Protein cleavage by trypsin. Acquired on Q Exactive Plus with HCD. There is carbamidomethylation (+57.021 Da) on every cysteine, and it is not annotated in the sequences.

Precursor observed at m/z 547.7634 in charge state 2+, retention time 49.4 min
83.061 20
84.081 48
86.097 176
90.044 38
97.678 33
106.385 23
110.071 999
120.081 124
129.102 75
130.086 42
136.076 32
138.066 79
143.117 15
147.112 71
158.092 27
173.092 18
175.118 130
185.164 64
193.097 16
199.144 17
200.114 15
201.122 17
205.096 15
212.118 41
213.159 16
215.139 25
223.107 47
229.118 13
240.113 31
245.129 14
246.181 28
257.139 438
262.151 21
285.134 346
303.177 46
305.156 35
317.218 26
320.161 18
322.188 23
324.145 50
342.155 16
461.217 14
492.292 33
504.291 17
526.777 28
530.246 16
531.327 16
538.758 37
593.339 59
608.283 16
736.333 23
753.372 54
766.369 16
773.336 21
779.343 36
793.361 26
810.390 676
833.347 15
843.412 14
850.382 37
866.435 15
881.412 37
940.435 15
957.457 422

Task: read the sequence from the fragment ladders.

The precursor at m/z 547.7634 with charge 2+ has a neutral mass of 1093.512 Da.

y-ion series, C-terminus onward, starting at 19.018 (water plus a proton):
y1 175.118: +156.100 = R
y2 322.188: +147.070 = F
y4 492.292: +170.104 = a gap that could be A + V, or G + L/I
y5 593.339: +101.047 = T
y6 753.372: +160.033 = C(+57.02)
y7 810.390: +57.018 = G
y8 957.457: +147.067 = F
Step from the final y ion to the whole peptide (MH+): 137.06 = H

From the N-terminus, the b series, with one proton (1.007) as its origin:
b2 285.134: +284.127 = a gap that could be F + H
b3 342.155: +57.021 = G
b 773.336: +431.181 = a stretch of undetermined residues
From the last b ion to the whole peptide (MH+ - H2O): 303.17 = a gap that could be F + R

Partial sequence: HFGCT<gap 170.104>FR.

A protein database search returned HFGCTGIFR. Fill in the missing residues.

GI accounts for the 170.104 gap (calc. 170.106).
The whole peptide comes to 1093.513 Da, against 1093.512 measured.

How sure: 0.99
Peak identities: 110.071 [Imm-H], 810.390 [y7+], 257.139 [a2+], 957.457 [y8+], 285.134 [b2+], 86.097 [Imm-L/I], 175.118 [y1+], 120.081 [Imm-F], 593.339 [y5+], 753.372 [y6+], 324.145 [b3-H2O+], 538.758 [p-H2O++], 305.156 [y2-NH3+], 492.292 [y4+], 158.092 [y1-NH3+], 793.361 [y7-NH3+], 322.188 [y2+], 773.336 [b7+], 342.155 [b3+], 205.096 [int FG], 940.435 [y8-NH3+]